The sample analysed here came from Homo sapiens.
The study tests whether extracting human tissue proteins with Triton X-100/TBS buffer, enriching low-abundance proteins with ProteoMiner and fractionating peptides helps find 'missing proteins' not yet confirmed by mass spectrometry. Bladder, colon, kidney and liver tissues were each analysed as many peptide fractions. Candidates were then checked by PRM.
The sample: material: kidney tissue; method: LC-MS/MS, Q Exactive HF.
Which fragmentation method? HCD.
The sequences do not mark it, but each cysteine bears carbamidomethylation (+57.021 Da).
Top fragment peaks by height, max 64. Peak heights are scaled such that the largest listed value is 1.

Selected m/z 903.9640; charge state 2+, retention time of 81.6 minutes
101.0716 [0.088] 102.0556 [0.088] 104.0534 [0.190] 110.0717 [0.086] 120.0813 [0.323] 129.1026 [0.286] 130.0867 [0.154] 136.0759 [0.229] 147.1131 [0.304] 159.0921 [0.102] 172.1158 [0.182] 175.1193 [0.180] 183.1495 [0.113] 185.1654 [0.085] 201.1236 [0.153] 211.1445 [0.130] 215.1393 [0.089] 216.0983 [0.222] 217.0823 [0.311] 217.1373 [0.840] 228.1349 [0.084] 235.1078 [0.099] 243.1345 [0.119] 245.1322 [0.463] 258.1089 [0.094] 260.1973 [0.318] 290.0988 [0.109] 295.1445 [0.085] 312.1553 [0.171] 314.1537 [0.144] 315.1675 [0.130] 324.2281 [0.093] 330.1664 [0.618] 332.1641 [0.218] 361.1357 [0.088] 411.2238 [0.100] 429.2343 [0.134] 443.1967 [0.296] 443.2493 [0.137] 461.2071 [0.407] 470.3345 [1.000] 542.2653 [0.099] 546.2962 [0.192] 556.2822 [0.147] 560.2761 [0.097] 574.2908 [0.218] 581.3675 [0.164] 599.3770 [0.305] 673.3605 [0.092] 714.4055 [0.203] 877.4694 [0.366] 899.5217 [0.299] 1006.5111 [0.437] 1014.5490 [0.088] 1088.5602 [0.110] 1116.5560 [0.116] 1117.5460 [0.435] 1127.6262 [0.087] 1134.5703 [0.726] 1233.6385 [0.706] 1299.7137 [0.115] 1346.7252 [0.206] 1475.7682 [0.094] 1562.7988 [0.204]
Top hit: MLSELVQEYDEPILK (confidence 0.99)
Modifications: none | Calculated mass: 1805.9121 Da | Precursor error: +0.7 ppm | Share of listed intensity explained: 82% | Cleavages seen: 12 of 14 | From protein: Nucleosome assembly protein 1-like 4 (NAP1L4, Q99733) | Taxon: Homo sapiens | Measured neutral mass: 1805.913 Da
What each peak is: {"101.0716": "imm Q", "102.0556": "imm E", "104.0534": "imm M", "129.1026": "y1-18", "130.0867": "y1-17", "136.0759": "imm Y", "147.1131": "y1", "183.1495": "internal PI-28", "201.1236": "internal LS", "211.1445": "internal PI", "215.1393": "internal EL-28", "217.0823": "internal SE", "217.1373": "a2", "228.1349": "internal VQ", "243.1345": "internal EL", "245.1322": "b2", "258.1089": "internal QE", "260.1973": "y2", "312.1553": "internal LSE-18", "314.1537": "b3-18", "324.2281": "internal PIL", "330.1664": "internal LSE", "332.1641": "b3", "429.2343": "internal SELV", "443.1967": "b4-18", "443.2493": "internal LSEL", "461.2071": "b4", "470.3345": "y4", "546.2962": "a5", "556.2822": "b5-18", "574.2908": "b5", "581.3675": "y5-18", "599.3770": "y5", "673.3605": "b6", "714.4055": "y6", "877.4694": "y7", "1006.5111": "y8", "1116.5560": "y9-18", "1117.5460": "y9-17", "1134.5703": "y9", "1233.6385": "y10", "1346.7252": "y11", "1475.7682": "y12", "1562.7988": "y13"}